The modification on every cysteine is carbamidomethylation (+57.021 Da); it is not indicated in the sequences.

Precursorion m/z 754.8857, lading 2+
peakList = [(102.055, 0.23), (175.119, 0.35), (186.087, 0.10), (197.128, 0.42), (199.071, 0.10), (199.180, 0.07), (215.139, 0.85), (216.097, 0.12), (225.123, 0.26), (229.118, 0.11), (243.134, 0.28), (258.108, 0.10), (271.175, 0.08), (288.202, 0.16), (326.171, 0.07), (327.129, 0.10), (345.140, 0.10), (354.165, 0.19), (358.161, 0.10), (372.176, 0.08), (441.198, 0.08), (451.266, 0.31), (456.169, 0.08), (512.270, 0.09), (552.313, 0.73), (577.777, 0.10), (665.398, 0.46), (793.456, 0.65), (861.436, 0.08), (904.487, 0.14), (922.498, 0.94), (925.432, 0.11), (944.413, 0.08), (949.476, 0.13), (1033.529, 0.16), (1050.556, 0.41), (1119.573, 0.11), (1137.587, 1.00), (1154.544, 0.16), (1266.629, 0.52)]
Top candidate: ELESQEQITYIR
Certainty: confident, 99%
Theoretical neutral mass: 1507.7518 Da
Mass error: +3.3 ppm
Share of listed intensity explained: 82%
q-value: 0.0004
Measured neutral mass: 1507.757 Da
Order taken from the database: E1-L2
Assigned peaks: 102.055 [a1], 175.119 [y1], 215.139 [a2], 216.097 [internal SQ], 225.123 [b2-H2O], 243.134 [b2], 258.108 [internal QE], 271.175 [y2-NH3], 288.202 [y2], 327.129 [internal ESQ-H2O], 345.140 [internal ESQ], 354.165 [b3-H2O], 372.176 [b3], 441.198 [b4-H2O], 451.266 [y3], 552.313 [y4], 665.398 [y5], 793.456 [y6], 904.487 [y7-H2O], 922.498 [y7], 1033.529 [y8-NH3], 1050.556 [y8], 1119.573 [y9-H2O], 1137.587 [y9], 1266.629 [y10]

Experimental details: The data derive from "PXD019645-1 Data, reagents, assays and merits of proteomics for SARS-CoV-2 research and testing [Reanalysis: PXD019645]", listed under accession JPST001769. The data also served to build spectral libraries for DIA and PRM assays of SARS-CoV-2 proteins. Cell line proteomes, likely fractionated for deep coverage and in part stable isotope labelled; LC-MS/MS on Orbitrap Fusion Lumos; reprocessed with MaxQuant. Digestion protease: trypsin. Measured on Orbitrap Fusion Lumos.